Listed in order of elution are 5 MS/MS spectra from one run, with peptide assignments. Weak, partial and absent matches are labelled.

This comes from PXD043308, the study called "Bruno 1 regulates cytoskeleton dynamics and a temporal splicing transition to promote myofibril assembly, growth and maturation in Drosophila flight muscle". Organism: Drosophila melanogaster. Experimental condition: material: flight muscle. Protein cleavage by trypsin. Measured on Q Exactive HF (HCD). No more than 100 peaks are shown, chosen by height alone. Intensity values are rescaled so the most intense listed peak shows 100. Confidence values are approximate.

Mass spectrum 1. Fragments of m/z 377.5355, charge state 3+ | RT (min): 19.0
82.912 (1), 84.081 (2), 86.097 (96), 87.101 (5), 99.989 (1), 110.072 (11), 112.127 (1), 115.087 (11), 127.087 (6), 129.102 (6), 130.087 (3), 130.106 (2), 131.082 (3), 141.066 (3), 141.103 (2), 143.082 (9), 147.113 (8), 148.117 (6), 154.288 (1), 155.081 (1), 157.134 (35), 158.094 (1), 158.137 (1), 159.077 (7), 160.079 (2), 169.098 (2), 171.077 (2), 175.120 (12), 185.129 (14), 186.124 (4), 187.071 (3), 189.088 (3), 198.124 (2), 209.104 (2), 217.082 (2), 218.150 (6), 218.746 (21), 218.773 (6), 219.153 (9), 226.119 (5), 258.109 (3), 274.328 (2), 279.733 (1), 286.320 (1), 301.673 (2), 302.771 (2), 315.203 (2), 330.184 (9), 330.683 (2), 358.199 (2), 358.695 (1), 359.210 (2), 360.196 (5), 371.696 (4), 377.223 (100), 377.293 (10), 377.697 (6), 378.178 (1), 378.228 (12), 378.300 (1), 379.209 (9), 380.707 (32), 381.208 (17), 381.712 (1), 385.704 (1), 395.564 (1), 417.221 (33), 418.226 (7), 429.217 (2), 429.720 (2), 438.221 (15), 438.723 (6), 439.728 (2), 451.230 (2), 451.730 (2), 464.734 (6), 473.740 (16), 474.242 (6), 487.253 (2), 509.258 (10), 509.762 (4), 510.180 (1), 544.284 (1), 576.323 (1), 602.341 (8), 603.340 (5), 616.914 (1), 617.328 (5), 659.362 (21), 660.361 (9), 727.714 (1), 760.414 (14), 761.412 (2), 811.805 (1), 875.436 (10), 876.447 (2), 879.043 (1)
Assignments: 175.120 is y1 +R, 360.196 is y3 +GQ, 417.221 is y4 +G, 602.341 is y5 +K[+57.0215], 301.673 is y5++, 659.362 is y6 +G, 330.184 is y6++, 760.414 is y7 +T, 380.707 is y7++, 875.436 is y8 +D, 438.221 is y8++, 473.740 is y9++ +A, 509.258 is y10++ +A, 185.129 is b2 +LA, 158.094 is y1-NH3, 429.217 is y8-H2O++, 464.734 is y9-H2O++, 157.134 is a2, 115.087 is AA-CO internal, 131.082 is TG-CO internal, 141.066 is TG-H2O internal, 143.082 is AA internal, 159.077 is TG internal, 187.071 is AD internal, 189.088 is DT-CO internal, 217.082 is DT internal, 258.109 is AAD internal, 86.097 is imm(L/I), 87.101 is imm(L/I) isotope, 158.137 is a2 isotope, 160.079 is TG internal isotope, 330.683 is y6++ isotope, 381.208 is y7++ isotope, 381.712 is y7++ 2nd isotope, 418.226 is y4 isotope, 429.720 is y8-H2O++ isotope, 438.723 is y8++ isotope, 474.242 is y9++ isotope, 509.762 is y10++ isotope, 603.340 is y5 isotope, 660.361 is y6 isotope, 761.412 is y7 isotope
Candidates:
#1 LAADTGK[+57.0215]GGQR (75%)

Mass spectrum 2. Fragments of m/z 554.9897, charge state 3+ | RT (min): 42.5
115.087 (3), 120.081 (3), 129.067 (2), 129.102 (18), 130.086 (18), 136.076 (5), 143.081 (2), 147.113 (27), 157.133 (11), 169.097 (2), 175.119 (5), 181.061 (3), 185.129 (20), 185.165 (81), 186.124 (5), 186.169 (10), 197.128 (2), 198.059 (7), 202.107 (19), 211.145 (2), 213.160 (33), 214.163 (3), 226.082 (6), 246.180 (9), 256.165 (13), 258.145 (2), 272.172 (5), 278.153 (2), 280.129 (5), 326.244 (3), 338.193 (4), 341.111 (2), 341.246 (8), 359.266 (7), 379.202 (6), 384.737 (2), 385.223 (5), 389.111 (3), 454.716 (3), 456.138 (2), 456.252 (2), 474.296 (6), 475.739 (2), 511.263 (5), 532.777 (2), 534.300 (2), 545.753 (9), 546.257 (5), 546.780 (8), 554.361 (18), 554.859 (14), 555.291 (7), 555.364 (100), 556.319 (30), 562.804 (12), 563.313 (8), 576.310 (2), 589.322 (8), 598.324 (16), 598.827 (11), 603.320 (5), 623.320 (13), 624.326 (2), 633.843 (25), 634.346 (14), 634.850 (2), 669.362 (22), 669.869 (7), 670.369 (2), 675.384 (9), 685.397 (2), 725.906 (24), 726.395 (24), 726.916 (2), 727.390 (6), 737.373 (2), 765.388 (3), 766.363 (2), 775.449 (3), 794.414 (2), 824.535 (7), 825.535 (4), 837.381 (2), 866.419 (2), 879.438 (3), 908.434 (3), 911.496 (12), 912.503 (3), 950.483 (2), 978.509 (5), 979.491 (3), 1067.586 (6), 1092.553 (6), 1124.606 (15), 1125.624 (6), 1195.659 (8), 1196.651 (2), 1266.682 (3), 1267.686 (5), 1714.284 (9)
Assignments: 147.113 is y1 +K, 246.180 is y2 +V, 359.266 is y3 +L, 474.296 is y4 +D, 589.322 is y5 +D, 911.496 is y7 +KH[+57.0215], 456.252 is y7++, 1067.586 is y9 +GV, 534.300 is y9++, 1124.606 is y10 +G, 562.804 is y10++, 1195.659 is y11 +A, 598.324 is y11++, 1266.682 is y12 +A, 633.843 is y12++, 669.362 is y13++ +A, 725.906 is y14++ +L, 775.449 is y15++ +V, 213.160 is b2 +IV, 326.244 is b3 +L, 129.102 is y1-H2O, 130.086 is y1-NH3, 765.388 is y6-H2O, 766.363 is y6-NH3, 185.165 is a2, 115.087 is AA-CO internal, 129.067 is AG internal, 143.081 is AA internal, 157.133 is LA-CO internal, 185.129 is LA internal, 256.165 is LAA internal, 186.169 is a2 isotope, 214.163 is b2 isotope, 598.827 is y11++ isotope, 634.346 is y12++ isotope, 634.850 is y12++ 2nd isotope, 669.869 is y13++ isotope, 670.369 is y13++ 2nd isotope, 912.503 is y7 isotope
Candidates:
#1 IVLAAAGGVKH[+57.0215]DDLVK (60%)
#2 IVLAAAGGVK[+57.0215]HDDLVK (10%)

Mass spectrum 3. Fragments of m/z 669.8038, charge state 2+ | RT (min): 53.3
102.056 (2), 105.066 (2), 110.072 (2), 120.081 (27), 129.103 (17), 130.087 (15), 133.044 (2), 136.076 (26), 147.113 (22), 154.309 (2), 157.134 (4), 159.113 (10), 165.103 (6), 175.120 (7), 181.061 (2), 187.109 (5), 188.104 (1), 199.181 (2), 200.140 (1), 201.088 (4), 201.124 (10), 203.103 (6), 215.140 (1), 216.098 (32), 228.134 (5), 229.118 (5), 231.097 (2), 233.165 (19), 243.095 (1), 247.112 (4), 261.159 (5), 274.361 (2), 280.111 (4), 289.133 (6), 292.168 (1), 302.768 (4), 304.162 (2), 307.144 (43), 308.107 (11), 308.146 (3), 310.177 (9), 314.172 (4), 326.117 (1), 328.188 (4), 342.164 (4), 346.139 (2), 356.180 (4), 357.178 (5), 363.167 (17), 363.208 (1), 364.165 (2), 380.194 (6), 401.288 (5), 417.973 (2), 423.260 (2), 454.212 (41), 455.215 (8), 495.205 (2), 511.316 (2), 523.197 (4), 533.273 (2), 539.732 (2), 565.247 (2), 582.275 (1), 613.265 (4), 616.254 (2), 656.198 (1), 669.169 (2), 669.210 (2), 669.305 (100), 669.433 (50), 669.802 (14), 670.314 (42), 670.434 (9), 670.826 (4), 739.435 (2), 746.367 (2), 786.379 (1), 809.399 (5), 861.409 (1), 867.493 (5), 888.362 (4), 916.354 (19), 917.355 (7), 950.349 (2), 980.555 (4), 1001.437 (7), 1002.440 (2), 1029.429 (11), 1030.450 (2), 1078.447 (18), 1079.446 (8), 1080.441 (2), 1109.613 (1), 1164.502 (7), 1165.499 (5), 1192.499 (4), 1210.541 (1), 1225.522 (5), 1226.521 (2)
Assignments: 147.113 is y1 +K, 310.177 is y2 +Y, 423.260 is y3 +L, 746.367 is y6 +TAE[+21.9819], 861.409 is y7 +D, 1078.447 is y9 +GC[+57.0215], 539.732 is y9++, 1225.522 is y10 +F, 613.265 is y10++, 261.159 is b2 +LF, 916.354 is b8, 1029.429 is b9 +L, 1192.499 is b10 +Y, 129.103 is y1-H2O, 130.087 is y1-NH3, 292.168 is y2-H2O, 233.165 is a2, 888.362 is a8, 1001.437 is a9, 1164.502 is a10, 669.802 is parent++, 120.081 is imm(F), 133.044 is imm(C(cam)), 136.076 is imm(Y), 917.355 is b8 isotope, 1002.440 is a9 isotope, 1079.446 is y9 isotope, 1080.441 is y9 2nd isotope, 1165.499 is a10 isotope, 1226.521 is y10 isotope
Candidates:
#1 LFGC[+57.0215]DTAELYK + a sodium ion in place of a proton (+21.982 Da) (site open) (90%)

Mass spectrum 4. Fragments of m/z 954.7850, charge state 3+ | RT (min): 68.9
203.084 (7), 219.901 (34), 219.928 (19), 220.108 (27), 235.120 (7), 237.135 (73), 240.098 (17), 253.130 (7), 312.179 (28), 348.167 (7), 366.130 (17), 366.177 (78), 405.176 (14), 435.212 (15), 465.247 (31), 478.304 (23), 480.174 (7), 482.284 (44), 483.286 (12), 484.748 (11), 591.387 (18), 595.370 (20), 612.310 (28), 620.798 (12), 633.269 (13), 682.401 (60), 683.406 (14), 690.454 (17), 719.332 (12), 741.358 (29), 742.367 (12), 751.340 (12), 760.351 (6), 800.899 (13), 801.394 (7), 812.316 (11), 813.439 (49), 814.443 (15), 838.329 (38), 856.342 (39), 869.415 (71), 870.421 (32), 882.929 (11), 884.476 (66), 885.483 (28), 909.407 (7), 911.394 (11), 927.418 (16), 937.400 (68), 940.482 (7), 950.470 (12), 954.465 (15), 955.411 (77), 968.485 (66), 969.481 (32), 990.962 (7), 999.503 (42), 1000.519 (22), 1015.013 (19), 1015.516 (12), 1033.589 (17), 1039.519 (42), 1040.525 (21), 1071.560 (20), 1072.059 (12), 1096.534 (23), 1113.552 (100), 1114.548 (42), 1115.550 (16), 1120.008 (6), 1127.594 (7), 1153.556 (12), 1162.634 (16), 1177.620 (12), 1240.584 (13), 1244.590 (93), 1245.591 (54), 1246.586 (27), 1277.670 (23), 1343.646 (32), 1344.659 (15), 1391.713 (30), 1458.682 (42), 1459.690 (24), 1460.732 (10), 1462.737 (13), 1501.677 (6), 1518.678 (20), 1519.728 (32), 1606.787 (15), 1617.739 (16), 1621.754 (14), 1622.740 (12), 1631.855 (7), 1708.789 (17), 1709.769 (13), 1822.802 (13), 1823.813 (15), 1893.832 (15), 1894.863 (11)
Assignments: 312.179 is y2 +HR, 482.284 is y4 +GI, 595.370 is y5 +L, 682.401 is y6 +S, 813.439 is y7 +M, 884.476 is y8 +A, 999.503 is y9 +D, 1113.552 is y10 +N, 1244.590 is y11 +M, 1343.646 is y12 +V, 1458.682 is y13 +D, 1621.754 is y14 +Y, 1708.789 is y15 +S, 1822.802 is y16 +N, 1893.832 is y17 +A, 237.135 is b2 +VH, 366.177 is b3 +E, 465.247 is b4 +V, 612.310 is b5 +F, 741.358 is b6 +E, 869.415 is b7 +Q, 435.212 is b7++, 968.485 is b8 +V, 484.748 is b8++, 1039.519 is b9 +A, 1153.556 is b10 +N, 1240.584 is b11 +S, 620.798 is b11++, 1518.678 is b13 +YD, 1617.739 is b14 +V, 1096.534 is y10-NH3, 348.167 is b3-H2O, 950.470 is b8-H2O, 1501.677 is b13-NH3, 751.340 is b13-NH3++, 940.482 is a8, 203.084 is AM internal, 366.130 is SYD internal, 405.176 is FEQ internal, 480.174 is NSYD internal, 483.286 is y4 isotope, 683.406 is y6 isotope, 742.367 is b6 isotope, 814.443 is y7 isotope, 870.421 is b7 isotope, 885.483 is y8 isotope, 969.481 is b8 isotope, 1040.525 is b9 isotope, 1114.548 is y10 isotope, 1115.550 is y10 2nd isotope, 1245.591 is y11 isotope, 1246.586 is y11 2nd isotope, 1344.659 is y12 isotope, 1459.690 is y13 isotope, 1823.813 is y16 isotope
Candidates:
#1 VHEVFEQVANSYDVMNDAMSLGIHR picked at isotope +1 (99%)
Modifications: none
Formula: C123H189N35O40S2
Protein match: 2-methoxy-6-polyprenyl-1,4-benzoquinol methylase, mitochondrial (Coq5, Q9VYF8)

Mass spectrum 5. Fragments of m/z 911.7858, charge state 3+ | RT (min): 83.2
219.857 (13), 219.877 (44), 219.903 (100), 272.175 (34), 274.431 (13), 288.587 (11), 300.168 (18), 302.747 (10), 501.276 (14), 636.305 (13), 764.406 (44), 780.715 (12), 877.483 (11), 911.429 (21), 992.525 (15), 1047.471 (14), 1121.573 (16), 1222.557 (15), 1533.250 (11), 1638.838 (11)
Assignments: 764.406 is y6, 877.483 is y7 +L, 992.525 is y8 +D, 1121.573 is y9 +E, 1638.838 is y13, 300.168 is b2 +LW, 272.175 is a2
Candidates:
#1 LWWDNLHQLEQFEDLSNIQRF picked at isotope +2 (85%)
Modifications: none
Formula: C126H179N33O36